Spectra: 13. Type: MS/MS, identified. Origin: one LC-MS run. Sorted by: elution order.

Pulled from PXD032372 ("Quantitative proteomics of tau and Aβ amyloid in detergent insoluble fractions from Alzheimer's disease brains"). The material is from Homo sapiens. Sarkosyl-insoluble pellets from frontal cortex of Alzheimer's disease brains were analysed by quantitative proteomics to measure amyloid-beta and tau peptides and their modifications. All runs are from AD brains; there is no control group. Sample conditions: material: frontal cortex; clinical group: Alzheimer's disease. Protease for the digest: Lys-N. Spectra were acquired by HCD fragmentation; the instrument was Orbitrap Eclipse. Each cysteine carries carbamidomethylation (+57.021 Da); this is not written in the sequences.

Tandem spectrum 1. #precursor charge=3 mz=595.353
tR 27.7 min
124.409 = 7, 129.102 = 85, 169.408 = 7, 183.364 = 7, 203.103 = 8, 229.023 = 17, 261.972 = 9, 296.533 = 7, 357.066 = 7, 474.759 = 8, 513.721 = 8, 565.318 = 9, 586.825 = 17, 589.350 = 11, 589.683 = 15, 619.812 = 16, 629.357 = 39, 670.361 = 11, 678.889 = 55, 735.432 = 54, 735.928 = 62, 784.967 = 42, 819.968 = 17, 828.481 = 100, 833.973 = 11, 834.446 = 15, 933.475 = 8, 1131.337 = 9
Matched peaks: 589.350 -> precursor-H2O^3; 589.683 -> precursor-NH3^3; 629.357 -> y11^2; 678.889 -> y12^2; 735.432 -> y13^2; 735.928 -> y13^2 iso1; 784.967 -> y14^2; 819.968 -> y15-NH3^2; 828.481 -> y15^2
Peptide candidates:
1. KSVLVSAGNVKRERIQ, fairly confident
Mods: none; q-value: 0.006; Source protein: Cytoplasmic dynein 1 heavy chain 1 (DYNC1H1, Q14204)

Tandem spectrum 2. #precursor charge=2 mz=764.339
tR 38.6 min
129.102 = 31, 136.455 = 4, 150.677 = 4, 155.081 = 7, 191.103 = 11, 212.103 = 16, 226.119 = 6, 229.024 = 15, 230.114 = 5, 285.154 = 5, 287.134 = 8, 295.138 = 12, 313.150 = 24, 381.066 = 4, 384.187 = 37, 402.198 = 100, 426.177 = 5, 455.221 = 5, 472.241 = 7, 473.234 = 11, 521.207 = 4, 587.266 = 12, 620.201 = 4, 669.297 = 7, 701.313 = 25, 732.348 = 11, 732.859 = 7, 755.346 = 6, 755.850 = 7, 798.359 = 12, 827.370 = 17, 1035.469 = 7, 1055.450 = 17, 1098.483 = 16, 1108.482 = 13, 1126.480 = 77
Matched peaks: 155.081 -> int GP; 191.103 -> y2; 212.103 -> int GGP; 226.119 -> b2-H2O; 230.114 -> y3-H2O; 287.134 -> y4-H2O; 313.150 -> int PGGT; 384.187 -> y5-H2O; 402.198 -> y5; 426.177 -> int PPCA; 472.241 -> b4; 473.234 -> y6; 587.266 -> b5; 669.297 -> b14^2; 701.313 -> b7; 798.359 -> b8; 827.370 -> y9; 1055.450 -> b10; 1098.483 -> a11; 1108.482 -> b11-H2O; 1126.480 -> b11
Peptide candidates:
1. KDEVDGGPPCAPGGTA, fairly confident
Mods: only the fixed ones; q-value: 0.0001; Source protein: Cell cycle control protein 50A (TMEM30A, Q9NV96)

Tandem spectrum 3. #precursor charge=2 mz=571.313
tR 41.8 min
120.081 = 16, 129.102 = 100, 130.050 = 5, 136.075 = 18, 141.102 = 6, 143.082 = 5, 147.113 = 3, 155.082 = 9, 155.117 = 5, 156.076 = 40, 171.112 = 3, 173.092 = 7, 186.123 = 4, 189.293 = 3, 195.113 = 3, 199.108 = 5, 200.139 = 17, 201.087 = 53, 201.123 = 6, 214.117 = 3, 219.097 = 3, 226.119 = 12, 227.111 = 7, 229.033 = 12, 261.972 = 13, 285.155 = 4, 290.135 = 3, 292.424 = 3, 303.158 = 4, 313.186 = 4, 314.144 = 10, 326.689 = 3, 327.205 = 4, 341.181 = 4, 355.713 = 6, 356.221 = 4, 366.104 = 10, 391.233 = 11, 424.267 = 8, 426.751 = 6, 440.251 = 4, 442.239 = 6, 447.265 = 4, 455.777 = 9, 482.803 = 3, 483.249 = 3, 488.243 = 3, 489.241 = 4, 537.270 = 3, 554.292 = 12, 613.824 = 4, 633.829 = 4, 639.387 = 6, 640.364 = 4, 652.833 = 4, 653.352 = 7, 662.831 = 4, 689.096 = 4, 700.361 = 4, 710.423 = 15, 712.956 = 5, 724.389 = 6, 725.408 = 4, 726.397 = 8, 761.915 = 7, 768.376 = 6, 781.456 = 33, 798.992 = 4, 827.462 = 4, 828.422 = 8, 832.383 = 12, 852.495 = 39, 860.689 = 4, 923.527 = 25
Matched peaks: 201.087 -> y2-H2O; 214.117 -> int AAA; 219.097 -> y2; 285.155 -> int AAAA; 290.135 -> y3; 313.186 -> int VAAA; 341.181 -> int PGSV; 355.713 -> b8^2; 391.233 -> b9^2; 426.751 -> b10^2; 440.251 -> int PGSVV; 639.387 -> b7; 710.423 -> b8; 781.456 -> b9; 852.495 -> b10; 923.527 -> b11
Peptide candidates:
1. KPGSVVAAAAAEA, fairly confident
Mods: none; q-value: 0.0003; Source protein: Methyl-CpG-binding protein 2 (MECP2, P51608)

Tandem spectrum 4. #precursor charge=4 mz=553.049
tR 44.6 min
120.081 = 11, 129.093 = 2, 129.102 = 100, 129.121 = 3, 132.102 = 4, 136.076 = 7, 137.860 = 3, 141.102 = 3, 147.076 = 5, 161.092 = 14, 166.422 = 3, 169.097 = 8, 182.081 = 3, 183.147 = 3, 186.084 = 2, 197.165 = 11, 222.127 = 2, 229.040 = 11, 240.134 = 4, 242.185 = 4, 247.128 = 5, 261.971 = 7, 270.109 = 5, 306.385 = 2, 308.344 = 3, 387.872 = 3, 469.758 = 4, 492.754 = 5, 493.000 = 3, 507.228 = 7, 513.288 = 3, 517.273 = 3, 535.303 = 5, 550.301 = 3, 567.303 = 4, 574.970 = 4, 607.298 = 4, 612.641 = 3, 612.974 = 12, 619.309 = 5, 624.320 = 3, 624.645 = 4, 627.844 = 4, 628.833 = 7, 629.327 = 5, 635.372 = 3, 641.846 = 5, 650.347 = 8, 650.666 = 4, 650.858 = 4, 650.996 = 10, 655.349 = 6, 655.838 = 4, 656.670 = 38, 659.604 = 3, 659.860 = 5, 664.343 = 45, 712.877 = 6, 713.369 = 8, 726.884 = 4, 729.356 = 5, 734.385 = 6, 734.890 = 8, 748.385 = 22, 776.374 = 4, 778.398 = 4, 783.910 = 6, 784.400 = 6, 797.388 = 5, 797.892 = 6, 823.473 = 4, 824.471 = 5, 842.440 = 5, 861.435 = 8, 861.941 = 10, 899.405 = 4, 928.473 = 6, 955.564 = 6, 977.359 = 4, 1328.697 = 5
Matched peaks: 132.102 -> y1; 242.185 -> b2; 247.128 -> y2; 492.754 -> b9^2; 535.303 -> y9^2; 619.309 -> b12-NH3^2; 624.320 -> y17^3; 641.846 -> y12^2; 656.670 -> y18^3; 955.564 -> y8
Peptide candidates:
1. KIPGDKCQGGVNPVREVKDL, fairly confident
Mods: only the fixed ones; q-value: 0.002; Source protein: Sortilin (SORT1, Q99523)

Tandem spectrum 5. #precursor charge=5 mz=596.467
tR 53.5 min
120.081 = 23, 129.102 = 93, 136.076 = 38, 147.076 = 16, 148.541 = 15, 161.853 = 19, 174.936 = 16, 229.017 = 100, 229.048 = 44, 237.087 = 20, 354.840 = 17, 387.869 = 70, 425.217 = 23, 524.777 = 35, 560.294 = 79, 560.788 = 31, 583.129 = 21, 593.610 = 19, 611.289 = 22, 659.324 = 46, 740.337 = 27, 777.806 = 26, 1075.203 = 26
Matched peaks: 136.076 -> Imm-Y; 425.217 -> y3; 524.777 -> b8^2; 560.294 -> b9^2; 611.289 -> y4; 740.337 -> y5; 777.806 -> y12^2
Peptide candidates:
1. KEIRTQYEAM[+15.9949]ASSNM[+15.9949]HEAEEWYRS, fairly confident
Mods: oxidation on M10 and oxidation on M15; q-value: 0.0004; Source protein: Glial fibrillary acidic protein (GFAP, P14136)

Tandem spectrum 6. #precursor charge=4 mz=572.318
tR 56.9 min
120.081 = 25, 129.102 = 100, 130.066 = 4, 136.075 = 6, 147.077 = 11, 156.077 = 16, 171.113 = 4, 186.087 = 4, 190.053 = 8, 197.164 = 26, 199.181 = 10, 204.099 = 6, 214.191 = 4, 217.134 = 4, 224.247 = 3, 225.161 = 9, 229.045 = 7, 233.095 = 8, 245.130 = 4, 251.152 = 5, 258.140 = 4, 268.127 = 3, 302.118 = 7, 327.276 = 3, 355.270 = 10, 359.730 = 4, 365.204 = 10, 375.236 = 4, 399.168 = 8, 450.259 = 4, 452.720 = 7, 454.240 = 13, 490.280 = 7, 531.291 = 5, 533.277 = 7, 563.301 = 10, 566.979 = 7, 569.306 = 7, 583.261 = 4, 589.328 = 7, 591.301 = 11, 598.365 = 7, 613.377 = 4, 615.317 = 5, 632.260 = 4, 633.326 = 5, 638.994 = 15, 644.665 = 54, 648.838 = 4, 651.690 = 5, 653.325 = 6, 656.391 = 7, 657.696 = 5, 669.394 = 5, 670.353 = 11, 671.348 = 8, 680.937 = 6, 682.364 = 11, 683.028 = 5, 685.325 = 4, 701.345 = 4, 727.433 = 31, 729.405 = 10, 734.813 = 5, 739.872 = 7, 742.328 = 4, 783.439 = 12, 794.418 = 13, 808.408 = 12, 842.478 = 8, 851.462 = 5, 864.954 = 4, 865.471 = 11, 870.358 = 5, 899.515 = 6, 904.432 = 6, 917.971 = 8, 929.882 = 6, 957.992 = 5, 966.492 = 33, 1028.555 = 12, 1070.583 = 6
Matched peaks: 120.081 -> Imm-F; 147.077 -> y2; 186.087 -> y3-H2O; 204.099 -> y3; 214.191 -> a2; 225.161 -> b2-NH3; 327.276 -> a3; 355.270 -> b3; 452.720 -> y9^2; 454.240 -> y5; 563.301 -> y16^3; 591.301 -> y6; 644.665 -> y18^3; 682.364 -> y19^3; 729.405 -> int PFNRLT; 904.432 -> y9; 917.971 -> y17^2; 957.992 -> y18-NH3^2; 966.492 -> y18^2; 1070.583 -> b19^2
Peptide candidates:
1. KIIPFNRLTIGEGQQHHLGGA, fairly confident
Mods: none; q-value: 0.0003; Source protein: Fibrinogen gamma chain (FGG, P02679)

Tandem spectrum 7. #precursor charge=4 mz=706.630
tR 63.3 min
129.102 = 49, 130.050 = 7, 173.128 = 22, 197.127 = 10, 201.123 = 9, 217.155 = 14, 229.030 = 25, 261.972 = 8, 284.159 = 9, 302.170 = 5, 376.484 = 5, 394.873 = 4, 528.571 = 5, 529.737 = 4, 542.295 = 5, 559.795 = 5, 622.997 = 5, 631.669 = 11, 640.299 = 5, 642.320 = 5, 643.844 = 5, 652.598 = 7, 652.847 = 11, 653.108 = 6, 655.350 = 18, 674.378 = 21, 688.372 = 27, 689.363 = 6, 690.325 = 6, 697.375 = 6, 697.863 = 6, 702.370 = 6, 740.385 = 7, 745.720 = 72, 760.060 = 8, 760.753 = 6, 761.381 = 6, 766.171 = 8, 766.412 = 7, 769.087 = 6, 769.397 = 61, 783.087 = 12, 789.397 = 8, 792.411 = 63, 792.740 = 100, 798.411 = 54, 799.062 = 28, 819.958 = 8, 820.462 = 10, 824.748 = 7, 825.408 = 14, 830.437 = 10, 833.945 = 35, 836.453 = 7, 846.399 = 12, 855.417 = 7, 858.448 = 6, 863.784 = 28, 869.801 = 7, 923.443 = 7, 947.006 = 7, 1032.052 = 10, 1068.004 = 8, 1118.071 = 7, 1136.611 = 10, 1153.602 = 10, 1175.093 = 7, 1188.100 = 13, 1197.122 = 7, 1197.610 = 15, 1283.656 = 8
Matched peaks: 217.155 -> y2; 284.159 -> int SVP; 302.170 -> int SLT; 542.295 -> b5; 631.669 -> b17^3; 655.350 -> b18^3; 688.372 -> b19^3; 689.363 -> y14-H2O^2; 702.370 -> precursor-NH3^4; 745.720 -> b21^3; 769.397 -> b22^3; 798.411 -> b23^3; 833.945 -> b15^2; 869.801 -> b25^3; 947.006 -> b17^2; 1032.052 -> b19^2; 1118.071 -> b21^2; 1153.602 -> b22^2; 1188.100 -> b23-H2O^2; 1197.122 -> b23^2
Peptide candidates:
1. KIGQDYKGRVSVPTHPEAVGDASLTVV, fairly confident
Mods: none; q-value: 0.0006; Source protein: Versican core protein (VCAN, P13611)

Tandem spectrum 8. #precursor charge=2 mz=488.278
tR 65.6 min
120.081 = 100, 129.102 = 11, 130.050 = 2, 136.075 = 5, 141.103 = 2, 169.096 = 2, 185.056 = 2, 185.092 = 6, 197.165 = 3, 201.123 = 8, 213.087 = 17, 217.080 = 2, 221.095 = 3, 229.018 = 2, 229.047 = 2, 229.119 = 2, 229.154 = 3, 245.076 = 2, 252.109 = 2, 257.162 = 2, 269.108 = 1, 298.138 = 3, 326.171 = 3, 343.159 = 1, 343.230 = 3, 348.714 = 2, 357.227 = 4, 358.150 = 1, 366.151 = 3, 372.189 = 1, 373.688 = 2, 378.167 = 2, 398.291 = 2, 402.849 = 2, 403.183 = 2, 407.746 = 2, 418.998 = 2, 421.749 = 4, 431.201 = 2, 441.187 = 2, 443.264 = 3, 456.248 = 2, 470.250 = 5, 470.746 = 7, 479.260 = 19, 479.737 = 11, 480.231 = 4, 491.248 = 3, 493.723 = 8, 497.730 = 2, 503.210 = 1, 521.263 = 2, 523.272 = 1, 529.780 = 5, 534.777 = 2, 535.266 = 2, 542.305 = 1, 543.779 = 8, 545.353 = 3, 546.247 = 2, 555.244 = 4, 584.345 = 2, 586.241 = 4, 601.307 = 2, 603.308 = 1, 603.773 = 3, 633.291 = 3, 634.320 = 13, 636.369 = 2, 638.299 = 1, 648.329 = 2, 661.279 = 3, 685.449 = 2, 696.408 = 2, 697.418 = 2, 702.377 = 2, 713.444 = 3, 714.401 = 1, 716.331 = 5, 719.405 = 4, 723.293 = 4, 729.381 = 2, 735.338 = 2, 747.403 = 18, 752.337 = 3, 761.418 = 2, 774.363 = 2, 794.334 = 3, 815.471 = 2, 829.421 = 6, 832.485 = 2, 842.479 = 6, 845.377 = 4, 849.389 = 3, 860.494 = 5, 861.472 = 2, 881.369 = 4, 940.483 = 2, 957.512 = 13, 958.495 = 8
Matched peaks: 136.075 -> Imm-Y; 229.154 -> y2; 257.162 -> b2; 372.189 -> b3; 421.749 -> b7-H2O^2; 634.320 -> b5; 719.405 -> y6; 747.403 -> b6; 842.479 -> b7-H2O; 860.494 -> b7
Peptide candidates:
1. KQDVYLLP, fairly confident
Mods: none; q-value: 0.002
Probable co-eluting peptide: KLRFPAEDEFPDLSAHNNHMA/5 at m/z 488.63, with 221.095 -> y2; 398.291 -> b3; 545.353 -> b4; 586.241 -> y5; 713.444 -> b6; 794.334 -> y7; 881.369 -> y8; 957.512 -> b8

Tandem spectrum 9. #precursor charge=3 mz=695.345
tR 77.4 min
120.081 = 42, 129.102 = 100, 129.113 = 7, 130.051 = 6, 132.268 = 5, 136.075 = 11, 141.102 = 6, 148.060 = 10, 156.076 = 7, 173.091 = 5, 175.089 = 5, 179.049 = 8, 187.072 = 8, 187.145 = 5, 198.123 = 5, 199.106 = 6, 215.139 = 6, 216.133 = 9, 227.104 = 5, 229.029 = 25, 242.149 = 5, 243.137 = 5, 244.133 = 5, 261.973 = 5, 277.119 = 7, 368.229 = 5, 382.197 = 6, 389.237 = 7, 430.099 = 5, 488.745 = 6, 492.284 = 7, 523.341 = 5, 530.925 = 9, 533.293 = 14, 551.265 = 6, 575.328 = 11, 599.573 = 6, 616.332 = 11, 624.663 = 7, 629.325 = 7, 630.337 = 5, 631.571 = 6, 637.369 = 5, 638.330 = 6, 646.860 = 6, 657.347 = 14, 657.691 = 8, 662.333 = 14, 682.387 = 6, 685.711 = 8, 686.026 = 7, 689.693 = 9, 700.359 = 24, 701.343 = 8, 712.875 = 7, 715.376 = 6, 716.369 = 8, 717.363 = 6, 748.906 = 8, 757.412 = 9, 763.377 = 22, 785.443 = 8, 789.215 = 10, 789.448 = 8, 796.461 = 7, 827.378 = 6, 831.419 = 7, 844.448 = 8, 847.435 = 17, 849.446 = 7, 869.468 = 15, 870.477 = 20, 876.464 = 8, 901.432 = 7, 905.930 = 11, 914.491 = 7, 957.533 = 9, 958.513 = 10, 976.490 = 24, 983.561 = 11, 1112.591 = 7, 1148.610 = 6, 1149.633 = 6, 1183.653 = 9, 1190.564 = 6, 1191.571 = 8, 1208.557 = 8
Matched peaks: 120.081 -> Imm-F; 130.051 -> y1-H2O; 148.060 -> y1; 173.091 -> b3^2; 243.137 -> y2-H2O; 382.197 -> y7^2; 389.237 -> y3; 488.745 -> b9^2; 533.293 -> y5; 629.325 -> b6; 662.333 -> y6; 700.359 -> b7; 763.377 -> y7; 847.435 -> b8; 876.464 -> y8; 1190.564 -> b11-H2O; 1191.571 -> b11-H2O iso1; 1208.557 -> b11
Peptide candidates:
1. KESVNAAFEMTLTEGSKLE, confident
Mods: none; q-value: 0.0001; Source protein: Enoyl-CoA hydratase, mitochondrial (ECHS1, P30084)

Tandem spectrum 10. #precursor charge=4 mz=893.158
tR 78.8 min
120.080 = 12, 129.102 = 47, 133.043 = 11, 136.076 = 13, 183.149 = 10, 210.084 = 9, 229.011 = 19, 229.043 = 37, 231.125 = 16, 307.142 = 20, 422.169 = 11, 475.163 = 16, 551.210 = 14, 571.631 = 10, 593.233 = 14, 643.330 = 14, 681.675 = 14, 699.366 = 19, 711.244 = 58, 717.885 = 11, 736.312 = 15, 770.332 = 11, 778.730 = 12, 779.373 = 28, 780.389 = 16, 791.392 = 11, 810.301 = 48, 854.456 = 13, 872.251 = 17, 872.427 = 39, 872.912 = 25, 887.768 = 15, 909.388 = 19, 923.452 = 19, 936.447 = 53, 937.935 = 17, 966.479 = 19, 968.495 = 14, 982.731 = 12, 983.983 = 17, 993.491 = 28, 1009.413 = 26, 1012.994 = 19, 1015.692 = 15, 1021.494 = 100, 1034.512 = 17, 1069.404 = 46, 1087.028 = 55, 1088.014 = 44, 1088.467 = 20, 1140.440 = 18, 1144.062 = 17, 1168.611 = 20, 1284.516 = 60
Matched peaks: 129.102 -> y1-H2O; 133.043 -> Imm-C(cam); 307.142 -> y2; 422.169 -> y3; 551.210 -> y4; 699.366 -> b13^2; 711.244 -> y5; 779.373 -> b14^2; 810.301 -> y6; 872.427 -> b16^2; 887.768 -> b25^3; 909.388 -> y7; 936.447 -> b17^2; 983.983 -> b18-H2O^2; 1012.994 -> b19-NH3^2; 1021.494 -> b19^2; 1069.404 -> y8; 1087.028 -> b20^2; 1140.440 -> y9; 1284.516 -> y11
Peptide candidates:
1. KNVAGDGVNRCILCGEQLGMLGSACVVCEDCK, fairly confident
Mods: only the fixed ones; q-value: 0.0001; Source protein: Rabphilin-3A (RPH3A, Q9Y2J0)

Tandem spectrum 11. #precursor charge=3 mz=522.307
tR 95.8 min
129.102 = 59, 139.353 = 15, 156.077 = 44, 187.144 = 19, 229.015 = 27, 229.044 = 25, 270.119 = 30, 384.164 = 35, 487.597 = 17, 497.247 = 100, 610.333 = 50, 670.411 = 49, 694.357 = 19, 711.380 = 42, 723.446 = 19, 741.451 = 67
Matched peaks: 156.077 -> y1; 270.119 -> y2; 384.164 -> y3; 497.247 -> y4; 610.333 -> y5; 670.411 -> b6; 694.357 -> y6-NH3; 711.380 -> y6; 723.446 -> b7-H2O; 741.451 -> b7
Peptide candidates:
1. KISIVEALTLLNNH, confident
Mods: none; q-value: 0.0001; Source protein: NADH dehydrogenase [ubiquinone] 1 alpha subcomplex assembly factor 4 (NDUFAF4, Q9P032)

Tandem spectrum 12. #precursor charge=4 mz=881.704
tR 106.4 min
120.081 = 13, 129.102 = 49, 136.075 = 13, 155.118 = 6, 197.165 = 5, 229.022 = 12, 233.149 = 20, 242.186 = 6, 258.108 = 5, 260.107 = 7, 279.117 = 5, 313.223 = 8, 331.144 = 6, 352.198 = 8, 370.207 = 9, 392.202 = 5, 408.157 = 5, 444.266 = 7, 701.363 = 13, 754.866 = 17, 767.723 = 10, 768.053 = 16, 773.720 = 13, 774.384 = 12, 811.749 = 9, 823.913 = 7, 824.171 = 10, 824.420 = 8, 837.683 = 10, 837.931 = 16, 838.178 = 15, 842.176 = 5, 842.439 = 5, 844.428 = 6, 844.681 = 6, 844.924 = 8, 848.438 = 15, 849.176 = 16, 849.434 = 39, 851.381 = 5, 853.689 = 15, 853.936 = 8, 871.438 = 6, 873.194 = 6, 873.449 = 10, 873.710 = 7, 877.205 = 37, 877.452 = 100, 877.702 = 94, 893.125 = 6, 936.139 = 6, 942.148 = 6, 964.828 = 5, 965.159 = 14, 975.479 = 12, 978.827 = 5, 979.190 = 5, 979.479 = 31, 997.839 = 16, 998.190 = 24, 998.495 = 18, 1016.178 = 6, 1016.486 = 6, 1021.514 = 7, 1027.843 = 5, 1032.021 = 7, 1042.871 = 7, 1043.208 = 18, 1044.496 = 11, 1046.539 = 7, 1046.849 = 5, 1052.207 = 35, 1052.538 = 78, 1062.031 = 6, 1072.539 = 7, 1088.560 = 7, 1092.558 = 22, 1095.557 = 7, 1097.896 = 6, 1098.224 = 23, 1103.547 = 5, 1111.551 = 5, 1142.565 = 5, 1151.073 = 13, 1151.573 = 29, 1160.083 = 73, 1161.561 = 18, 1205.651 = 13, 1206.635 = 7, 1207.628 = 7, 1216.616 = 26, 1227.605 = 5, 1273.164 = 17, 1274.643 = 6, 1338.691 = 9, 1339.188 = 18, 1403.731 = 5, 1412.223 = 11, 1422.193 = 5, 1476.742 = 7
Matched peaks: 120.081 -> Imm-F; 136.075 -> Imm-Y; 233.149 -> y2; 242.186 -> b2; 258.108 -> int QE; 260.107 -> int MQ; 279.117 -> int FM; 313.223 -> b3; 331.144 -> int AMQ; 352.198 -> y3-H2O; 370.207 -> y3; 392.202 -> int FMI; 408.157 -> int EFM; 444.266 -> b4; 701.363 -> b6; 773.720 -> y21^3; 848.438 -> b7; 871.438 -> y8-H2O; 873.449 -> b16^2; 877.205 -> precursor-H2O^4; 877.452 -> precursor-NH3^4; 877.702 -> precursor-NH3^4 iso1; 964.828 -> b26^3; 965.159 -> b26^3 iso1; 979.479 -> b8; 997.839 -> b27^3; 1052.207 -> b28^3; 1052.538 -> b28^3 iso1; 1062.031 -> y19^2; 1092.558 -> b9; 1097.896 -> b29^3; 1098.224 -> b29^3 iso1; 1111.551 -> y20^2; 1151.073 -> y21-H2O^2; 1151.573 -> y21-NH3^2; 1160.083 -> y21^2; 1205.651 -> b10; 1207.628 -> y22-H2O^2; 1216.616 -> y22^2; 1273.164 -> y23^2; 1338.691 -> y24^2; 1339.188 -> y24^2 iso1; 1403.731 -> y25-NH3^2; 1412.223 -> y25^2; 1476.742 -> y26^2
Peptide candidates:
1. KLAMQEFMILPVGAESFRDAMRLGAEVYHTL, confident
Mods: none; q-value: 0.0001; Source protein: Gamma-enolase (ENO2, P09104)

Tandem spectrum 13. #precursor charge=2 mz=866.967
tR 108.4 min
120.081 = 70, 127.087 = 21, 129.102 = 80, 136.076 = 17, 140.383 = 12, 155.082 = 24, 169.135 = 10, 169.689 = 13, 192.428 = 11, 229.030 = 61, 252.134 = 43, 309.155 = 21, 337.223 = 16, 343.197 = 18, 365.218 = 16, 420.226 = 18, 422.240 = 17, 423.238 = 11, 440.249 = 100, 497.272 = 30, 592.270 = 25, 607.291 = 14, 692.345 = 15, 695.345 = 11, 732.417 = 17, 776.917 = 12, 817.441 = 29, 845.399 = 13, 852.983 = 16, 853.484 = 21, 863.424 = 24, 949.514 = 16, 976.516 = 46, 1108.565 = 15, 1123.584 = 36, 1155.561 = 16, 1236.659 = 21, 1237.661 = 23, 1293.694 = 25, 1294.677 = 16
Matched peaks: 120.081 -> Imm-F; 127.087 -> int GP-CO; 155.082 -> int GP; 252.134 -> int GPP; 309.155 -> int GPPG; 343.197 -> y4; 365.218 -> int LGPP; 420.226 -> b4; 440.249 -> y5; 497.272 -> y6; 592.270 -> b6; 845.399 -> b9-H2O; 863.424 -> b9; 976.516 -> b10; 1123.584 -> b11; 1236.659 -> b12; 1237.661 -> b12 iso1; 1293.694 -> b13
Peptide candidates:
1. PPPQGDVTALFLGPPGLG, fairly confident
Mods: none; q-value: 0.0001; Source protein: Immunity-related GTPase family Q protein (IRGQ, Q8WZA9)